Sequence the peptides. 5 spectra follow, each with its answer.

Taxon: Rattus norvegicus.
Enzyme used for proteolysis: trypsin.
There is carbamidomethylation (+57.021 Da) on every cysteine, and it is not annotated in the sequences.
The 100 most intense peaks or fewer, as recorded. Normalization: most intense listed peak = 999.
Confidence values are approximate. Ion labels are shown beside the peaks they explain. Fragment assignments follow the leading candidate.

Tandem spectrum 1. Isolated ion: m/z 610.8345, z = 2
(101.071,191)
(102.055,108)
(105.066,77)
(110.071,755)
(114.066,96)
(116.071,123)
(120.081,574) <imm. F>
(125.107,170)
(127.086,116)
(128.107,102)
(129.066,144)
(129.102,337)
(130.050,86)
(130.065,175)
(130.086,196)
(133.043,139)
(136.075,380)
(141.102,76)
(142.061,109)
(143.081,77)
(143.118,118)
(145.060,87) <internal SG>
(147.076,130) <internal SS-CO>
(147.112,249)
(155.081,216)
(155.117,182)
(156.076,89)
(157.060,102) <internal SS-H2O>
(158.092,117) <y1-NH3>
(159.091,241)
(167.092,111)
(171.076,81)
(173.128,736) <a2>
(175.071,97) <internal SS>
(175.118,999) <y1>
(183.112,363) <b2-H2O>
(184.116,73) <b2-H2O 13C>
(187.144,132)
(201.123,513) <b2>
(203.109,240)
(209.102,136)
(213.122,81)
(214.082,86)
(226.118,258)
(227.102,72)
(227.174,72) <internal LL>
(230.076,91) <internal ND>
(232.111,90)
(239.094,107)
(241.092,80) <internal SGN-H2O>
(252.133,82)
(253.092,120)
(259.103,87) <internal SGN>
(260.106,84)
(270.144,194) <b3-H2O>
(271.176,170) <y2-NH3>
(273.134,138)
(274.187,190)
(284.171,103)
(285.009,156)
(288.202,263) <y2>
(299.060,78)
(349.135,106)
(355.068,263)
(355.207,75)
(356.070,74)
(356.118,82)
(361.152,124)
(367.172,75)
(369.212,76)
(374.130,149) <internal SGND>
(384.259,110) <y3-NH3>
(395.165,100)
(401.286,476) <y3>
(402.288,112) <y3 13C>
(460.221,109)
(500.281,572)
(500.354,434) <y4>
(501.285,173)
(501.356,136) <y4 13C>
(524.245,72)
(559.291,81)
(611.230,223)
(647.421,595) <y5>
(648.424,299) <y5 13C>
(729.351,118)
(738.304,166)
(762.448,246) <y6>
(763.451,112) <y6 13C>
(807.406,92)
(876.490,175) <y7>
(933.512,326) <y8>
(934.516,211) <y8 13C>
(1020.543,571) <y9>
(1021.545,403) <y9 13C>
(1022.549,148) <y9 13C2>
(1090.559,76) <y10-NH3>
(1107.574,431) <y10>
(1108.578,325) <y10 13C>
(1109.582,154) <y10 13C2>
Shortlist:
1) LSSGNDFVLLR	99%
Calculated mass: 1219.6561 Da
Precursor mass error: -1.3 ppm

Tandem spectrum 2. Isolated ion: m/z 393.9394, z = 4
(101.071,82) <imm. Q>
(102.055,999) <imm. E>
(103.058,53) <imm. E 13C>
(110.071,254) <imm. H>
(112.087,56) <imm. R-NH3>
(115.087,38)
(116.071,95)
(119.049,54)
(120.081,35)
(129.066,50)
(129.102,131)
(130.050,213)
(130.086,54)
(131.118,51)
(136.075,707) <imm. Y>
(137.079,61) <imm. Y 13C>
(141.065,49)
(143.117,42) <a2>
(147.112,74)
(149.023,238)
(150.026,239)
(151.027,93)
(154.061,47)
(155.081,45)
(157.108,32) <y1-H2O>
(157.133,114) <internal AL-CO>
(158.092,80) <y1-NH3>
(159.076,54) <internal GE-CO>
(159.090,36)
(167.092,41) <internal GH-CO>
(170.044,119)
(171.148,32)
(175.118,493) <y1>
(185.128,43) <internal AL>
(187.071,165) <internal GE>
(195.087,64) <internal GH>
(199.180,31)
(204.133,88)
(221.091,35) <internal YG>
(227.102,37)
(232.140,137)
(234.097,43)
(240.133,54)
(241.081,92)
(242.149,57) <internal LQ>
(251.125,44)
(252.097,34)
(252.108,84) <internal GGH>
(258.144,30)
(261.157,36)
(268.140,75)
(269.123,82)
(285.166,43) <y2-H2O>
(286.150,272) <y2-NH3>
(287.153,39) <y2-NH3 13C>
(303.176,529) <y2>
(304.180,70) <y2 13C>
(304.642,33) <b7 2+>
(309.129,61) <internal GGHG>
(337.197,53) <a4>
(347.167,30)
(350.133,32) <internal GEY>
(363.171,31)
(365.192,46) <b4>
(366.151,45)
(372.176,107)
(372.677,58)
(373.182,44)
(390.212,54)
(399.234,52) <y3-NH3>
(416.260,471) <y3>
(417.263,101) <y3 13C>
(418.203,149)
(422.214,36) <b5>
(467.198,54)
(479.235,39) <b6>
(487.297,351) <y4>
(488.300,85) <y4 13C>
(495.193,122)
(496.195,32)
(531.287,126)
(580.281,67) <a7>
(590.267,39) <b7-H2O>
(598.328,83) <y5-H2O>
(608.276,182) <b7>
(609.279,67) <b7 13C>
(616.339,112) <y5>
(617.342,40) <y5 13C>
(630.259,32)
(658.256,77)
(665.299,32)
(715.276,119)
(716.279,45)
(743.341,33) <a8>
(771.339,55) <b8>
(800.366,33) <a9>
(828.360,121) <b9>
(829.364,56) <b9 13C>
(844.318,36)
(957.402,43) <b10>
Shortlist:
1) IGGHGGEYGEEALQR	99%
Calculated mass: 1571.7328 Da
Precursor mass error: -2.8 ppm

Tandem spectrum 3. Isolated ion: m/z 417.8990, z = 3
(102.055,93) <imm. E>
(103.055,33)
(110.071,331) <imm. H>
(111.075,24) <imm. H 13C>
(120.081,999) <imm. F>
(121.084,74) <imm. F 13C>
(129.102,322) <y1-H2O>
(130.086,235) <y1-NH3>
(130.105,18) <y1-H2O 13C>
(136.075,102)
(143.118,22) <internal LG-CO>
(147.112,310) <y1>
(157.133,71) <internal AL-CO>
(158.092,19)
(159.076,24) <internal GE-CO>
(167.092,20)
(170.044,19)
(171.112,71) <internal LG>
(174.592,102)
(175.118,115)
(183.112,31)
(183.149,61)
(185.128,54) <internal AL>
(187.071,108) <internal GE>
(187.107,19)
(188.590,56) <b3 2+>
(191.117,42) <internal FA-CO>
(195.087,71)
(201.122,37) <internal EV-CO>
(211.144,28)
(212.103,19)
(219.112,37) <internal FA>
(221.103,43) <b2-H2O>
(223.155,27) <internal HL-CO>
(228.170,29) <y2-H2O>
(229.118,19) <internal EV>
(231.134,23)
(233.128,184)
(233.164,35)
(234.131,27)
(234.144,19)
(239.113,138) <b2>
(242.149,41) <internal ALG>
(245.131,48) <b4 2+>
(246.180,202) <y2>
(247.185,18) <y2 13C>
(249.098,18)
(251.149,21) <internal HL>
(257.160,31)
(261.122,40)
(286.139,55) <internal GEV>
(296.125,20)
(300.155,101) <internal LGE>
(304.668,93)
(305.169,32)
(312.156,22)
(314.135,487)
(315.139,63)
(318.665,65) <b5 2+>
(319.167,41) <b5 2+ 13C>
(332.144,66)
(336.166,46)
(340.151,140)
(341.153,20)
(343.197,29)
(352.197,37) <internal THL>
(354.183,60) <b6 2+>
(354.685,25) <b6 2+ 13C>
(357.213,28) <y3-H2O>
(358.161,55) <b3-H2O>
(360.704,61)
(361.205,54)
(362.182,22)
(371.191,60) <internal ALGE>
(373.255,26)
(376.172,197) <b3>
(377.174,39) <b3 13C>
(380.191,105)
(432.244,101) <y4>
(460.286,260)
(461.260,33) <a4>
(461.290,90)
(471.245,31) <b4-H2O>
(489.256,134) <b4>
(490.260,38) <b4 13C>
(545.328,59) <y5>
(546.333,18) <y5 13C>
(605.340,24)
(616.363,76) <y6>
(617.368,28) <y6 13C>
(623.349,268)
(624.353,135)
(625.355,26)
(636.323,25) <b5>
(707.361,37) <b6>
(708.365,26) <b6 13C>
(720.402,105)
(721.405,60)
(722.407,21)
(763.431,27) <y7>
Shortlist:
1) HTHLFALGEVK	99%
Calculated mass: 1250.6772 Da
Precursor mass error: -1.6 ppm

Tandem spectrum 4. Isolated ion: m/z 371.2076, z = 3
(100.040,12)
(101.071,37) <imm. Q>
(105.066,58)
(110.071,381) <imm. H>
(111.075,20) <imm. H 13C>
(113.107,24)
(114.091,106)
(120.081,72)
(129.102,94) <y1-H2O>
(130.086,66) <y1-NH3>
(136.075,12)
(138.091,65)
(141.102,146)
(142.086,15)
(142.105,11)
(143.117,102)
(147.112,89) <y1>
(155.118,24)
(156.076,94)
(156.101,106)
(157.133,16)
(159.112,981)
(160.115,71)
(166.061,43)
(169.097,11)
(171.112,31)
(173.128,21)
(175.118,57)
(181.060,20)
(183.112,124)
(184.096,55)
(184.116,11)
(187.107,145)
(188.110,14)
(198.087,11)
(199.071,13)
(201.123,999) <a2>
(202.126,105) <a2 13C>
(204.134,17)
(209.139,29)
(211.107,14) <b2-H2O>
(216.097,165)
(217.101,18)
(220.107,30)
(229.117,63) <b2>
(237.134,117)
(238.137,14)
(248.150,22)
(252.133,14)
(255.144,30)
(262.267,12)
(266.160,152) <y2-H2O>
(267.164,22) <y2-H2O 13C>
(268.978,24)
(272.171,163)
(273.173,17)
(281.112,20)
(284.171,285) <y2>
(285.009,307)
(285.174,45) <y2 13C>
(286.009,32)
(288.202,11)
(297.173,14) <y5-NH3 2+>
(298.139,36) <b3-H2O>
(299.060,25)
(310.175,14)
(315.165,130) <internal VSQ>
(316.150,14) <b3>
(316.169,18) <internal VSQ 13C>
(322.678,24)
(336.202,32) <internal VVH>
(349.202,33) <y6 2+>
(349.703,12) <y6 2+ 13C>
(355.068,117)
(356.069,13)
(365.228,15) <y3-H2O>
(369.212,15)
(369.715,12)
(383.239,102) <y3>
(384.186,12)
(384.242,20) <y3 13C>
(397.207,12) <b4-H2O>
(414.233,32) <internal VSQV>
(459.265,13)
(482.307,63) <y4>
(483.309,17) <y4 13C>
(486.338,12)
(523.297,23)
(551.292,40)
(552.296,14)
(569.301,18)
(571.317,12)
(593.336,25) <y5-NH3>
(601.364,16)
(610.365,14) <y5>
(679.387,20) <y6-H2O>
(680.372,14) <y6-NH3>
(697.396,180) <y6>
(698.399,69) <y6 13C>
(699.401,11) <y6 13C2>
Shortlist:
1) DLSVSQVVHK	99%
Calculated mass: 1110.6033 Da
Precursor mass error: -2.1 ppm

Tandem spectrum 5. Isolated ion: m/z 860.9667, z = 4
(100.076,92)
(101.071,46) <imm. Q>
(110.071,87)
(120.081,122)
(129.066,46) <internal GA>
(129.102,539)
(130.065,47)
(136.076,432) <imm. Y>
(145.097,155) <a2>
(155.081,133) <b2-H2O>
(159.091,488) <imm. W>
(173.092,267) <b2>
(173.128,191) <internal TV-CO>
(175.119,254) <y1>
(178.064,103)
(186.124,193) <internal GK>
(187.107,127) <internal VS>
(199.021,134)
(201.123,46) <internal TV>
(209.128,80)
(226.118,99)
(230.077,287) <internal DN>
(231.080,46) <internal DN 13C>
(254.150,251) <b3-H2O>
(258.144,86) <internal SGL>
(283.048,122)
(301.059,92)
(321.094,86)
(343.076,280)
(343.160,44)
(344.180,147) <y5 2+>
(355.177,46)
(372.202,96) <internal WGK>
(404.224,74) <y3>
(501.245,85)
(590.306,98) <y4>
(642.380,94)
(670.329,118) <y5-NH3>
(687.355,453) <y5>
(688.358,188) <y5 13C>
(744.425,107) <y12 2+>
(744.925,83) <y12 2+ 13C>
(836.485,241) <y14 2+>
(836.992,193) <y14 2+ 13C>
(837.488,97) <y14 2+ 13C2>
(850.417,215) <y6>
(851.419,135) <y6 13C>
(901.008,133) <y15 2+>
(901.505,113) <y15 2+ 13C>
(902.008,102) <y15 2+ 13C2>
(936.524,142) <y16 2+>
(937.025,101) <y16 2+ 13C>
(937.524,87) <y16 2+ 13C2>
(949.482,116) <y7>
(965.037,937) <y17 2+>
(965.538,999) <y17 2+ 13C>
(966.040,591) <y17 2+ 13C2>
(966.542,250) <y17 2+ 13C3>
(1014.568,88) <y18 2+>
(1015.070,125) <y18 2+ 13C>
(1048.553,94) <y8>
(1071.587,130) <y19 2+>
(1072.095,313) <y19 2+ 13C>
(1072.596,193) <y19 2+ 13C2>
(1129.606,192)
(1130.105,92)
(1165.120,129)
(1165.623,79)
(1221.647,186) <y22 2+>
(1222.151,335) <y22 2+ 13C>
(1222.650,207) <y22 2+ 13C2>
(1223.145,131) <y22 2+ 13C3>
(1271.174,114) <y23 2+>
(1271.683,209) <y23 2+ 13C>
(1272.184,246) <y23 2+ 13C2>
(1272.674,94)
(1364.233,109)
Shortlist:
1) ATVSGLWGKVNADNVGAEALGRLLVVYPWTQR	99%
Calculated mass: 3439.8365 Da
Precursor mass error: +0.4 ppm
Protein's organism: Rattus norvegicus